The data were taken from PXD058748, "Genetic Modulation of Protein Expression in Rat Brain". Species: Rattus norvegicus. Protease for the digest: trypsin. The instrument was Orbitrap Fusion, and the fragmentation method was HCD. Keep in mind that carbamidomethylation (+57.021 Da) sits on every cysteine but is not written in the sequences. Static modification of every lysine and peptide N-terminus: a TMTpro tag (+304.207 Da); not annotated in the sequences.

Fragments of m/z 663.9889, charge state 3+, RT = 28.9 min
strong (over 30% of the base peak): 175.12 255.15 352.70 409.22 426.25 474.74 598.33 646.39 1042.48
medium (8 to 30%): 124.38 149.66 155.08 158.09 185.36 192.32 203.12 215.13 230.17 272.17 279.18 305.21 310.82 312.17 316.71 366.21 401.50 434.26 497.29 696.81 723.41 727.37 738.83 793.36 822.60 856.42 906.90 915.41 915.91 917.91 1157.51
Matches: {"RGADEDGEEETAPGPR": "99%"}
PTMs: only the fixed ones; Mass error: +4.4 ppm; Matched intensity: 67%; Cleavages seen: 10 of 15; Protein match: Protein tweety homolog (Ttyh3, A0A0G2K0W3)
Assigned peaks:
426.25,y4+
175.12,y1+
409.22,y4-NH3+
1042.48,y10+
474.74,b6++
352.70,b4++
255.15,y2-NH3+
598.33,y6+
305.21,cleaved tag
312.17,y3-NH3+
856.42,y8+
497.29,y5+
727.37,y7+
158.09,y1-NH3+
696.81,b10++
272.17,y2+
1157.51,y11+
155.08,int PG